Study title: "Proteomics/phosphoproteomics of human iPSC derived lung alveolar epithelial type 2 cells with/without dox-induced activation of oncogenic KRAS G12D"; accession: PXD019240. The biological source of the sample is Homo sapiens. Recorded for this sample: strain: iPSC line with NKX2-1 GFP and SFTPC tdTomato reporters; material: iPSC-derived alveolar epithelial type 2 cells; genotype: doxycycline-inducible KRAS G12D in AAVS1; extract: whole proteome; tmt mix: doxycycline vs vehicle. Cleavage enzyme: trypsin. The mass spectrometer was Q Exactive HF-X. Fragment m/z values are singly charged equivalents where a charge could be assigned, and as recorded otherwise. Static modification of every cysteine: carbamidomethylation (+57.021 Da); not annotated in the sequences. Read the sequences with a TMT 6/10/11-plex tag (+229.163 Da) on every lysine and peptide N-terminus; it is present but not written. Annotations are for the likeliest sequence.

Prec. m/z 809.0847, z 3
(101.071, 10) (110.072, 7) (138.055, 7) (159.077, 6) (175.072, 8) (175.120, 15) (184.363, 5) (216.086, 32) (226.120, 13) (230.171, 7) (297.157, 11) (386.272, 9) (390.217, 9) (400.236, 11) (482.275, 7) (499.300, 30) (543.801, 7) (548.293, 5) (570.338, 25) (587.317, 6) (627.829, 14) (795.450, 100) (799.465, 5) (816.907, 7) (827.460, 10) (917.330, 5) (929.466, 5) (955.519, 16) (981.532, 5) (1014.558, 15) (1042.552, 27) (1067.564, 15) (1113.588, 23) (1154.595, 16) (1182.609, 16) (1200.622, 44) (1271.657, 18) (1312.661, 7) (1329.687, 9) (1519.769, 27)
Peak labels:
175.120  y1
499.300  y4
570.338  y5
795.450  y7
1067.564  y10
1154.595  y11
1312.661  y13
386.272  b1
827.460  b5
955.519  b6
1042.552  b7
1113.588  b8
1200.622  b9
1271.657  b10
482.275  y4-17
548.293  b8-18^2
1182.609  b9-18
799.465  a5
1014.558  a7
159.077  internal-SA
175.072  internal-SS
226.120  internal-QP
297.157  internal-PQA
101.071  Q immonium
230.171  tag ion
Match: RPSQEQSASASSGQPQAPLNR
Confidence: near certain, 99%
Modifications: only the fixed ones
Chemical formula: C96[13C]4H166N33[15N]O36
Source protein: FK506-binding protein 15 (FKBP15, Q5T1M5)
Position in protein: 954-974
Precursor neutral mass: 2424.232 Da
Stretches of unproven order: P2-E5, S12-Q14, P15-Q16, P18-N20